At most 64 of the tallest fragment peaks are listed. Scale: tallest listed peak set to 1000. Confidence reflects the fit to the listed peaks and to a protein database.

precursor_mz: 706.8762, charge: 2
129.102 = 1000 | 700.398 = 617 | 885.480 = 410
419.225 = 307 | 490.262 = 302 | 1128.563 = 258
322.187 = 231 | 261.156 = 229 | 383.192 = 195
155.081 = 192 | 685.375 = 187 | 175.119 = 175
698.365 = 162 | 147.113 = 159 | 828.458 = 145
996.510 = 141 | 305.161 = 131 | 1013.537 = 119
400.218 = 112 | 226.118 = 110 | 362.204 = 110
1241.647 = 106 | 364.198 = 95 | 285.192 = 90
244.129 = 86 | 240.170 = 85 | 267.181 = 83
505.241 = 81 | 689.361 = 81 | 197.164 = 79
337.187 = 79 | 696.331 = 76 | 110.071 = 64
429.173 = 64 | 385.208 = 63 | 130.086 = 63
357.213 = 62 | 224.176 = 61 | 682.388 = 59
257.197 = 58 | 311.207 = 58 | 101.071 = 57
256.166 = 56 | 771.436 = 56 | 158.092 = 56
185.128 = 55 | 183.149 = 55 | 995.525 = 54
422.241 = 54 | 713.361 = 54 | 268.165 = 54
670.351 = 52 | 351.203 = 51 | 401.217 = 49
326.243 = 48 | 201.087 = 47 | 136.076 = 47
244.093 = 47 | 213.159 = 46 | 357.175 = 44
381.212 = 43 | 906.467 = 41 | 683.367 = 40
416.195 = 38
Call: [Carbamyl]-KLDQGGAPLAGTNK
Match confidence: secure, 99%
PTMs: carbamylation on the N-terminus | Error: -2.9 ppm | Intensity explained: 70% | Bond coverage: 12 of 13 | Source protein: Fructose-bisphosphate aldolase B (ALDOB, P05062) | Species: Homo sapiens | Neutral mass: 1411.738 Da | Order not fixed by the main ion series: P8-L9
Identified fragments:
mz,ion
129.102,y1-H2O
700.398,y7
885.480,y10
419.225,y4
490.262,y5
1128.563,y12
261.156,y2
383.192,b3-NH3
698.365,prec-NH3 2+
147.113,y1
828.458,y9
996.510,y11-NH3
1013.537,y11
400.218,b3
226.118,internal GAP
362.204,y3
1241.647,y13
285.192,b2
244.129,y2-NH3
267.181,b2-H2O
696.331,b7-NH3
130.086,y1-NH3
682.388,y7-H2O
257.197,a2
101.071,immonium Q
771.436,y8
185.128,internal LA
995.525,y11-H2O
713.361,b7
268.165,b2-NH3
401.217,y4-H2O
244.093,internal DQ
357.175,internal LDQ
906.467,b9-NH3
683.367,y7-NH3

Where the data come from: The material is from Homo sapiens. Fragmentation was carried out by HCD.